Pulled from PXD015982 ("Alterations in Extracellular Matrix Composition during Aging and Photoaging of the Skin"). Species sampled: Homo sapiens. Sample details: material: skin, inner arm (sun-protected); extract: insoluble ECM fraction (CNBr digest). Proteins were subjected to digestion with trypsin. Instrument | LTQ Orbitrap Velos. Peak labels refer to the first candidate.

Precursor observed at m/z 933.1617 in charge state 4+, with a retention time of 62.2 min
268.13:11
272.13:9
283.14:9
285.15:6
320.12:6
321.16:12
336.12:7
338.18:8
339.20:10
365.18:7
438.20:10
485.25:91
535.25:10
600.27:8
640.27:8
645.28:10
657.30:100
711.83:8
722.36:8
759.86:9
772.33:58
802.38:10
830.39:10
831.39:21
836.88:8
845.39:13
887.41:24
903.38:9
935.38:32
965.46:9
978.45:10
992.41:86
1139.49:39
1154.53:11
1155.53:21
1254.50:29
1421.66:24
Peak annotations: {"y2": 338.18, "y3": 485.25, "y4": 600.27, "y5": 657.30, "y6": 772.33, "y7": 935.38, "y8": 992.41, "y9": 1139.49, "y10": 1254.50, "b3": 283.14, "b9": 830.39, "b10": 887.41, "b13": 1154.53, "b16": 1421.66, "b17^2": 759.86, "b19^2": 836.88, "b22^2": 978.45, "y2-NH3": 321.16, "y5-NH3": 640.27, "b7-NH3": 645.28, "GPP(ox) internal": 268.13, "DFG internal": 320.12, "GYD internal": 336.12, "P(ox)PGP internal": 365.18, "P(ox)GP(ox)PG internal": 438.20, "PP(ox)GP(ox)PG internal": 535.25}
Best hit: GPQGHQGPAGPP(ox)GP(ox)PGPPGP(ox)P(ox)GVSGGGYDFGYDGDFYR (prob. 10%); or GPQGHQGPAGP(ox)PGPP(ox)GPPGP(ox)P(ox)GVSGGGYDFGYDGDFYR (prob. 10%); or GPQGHQGPAGP(ox)PGP(ox)PGPP(ox)GPP(ox)GVSGGGYDFGYDGDFYR (prob. 10%)
Positional isomers that this scan does not fully resolve.
Observed mass: 3728.618 Da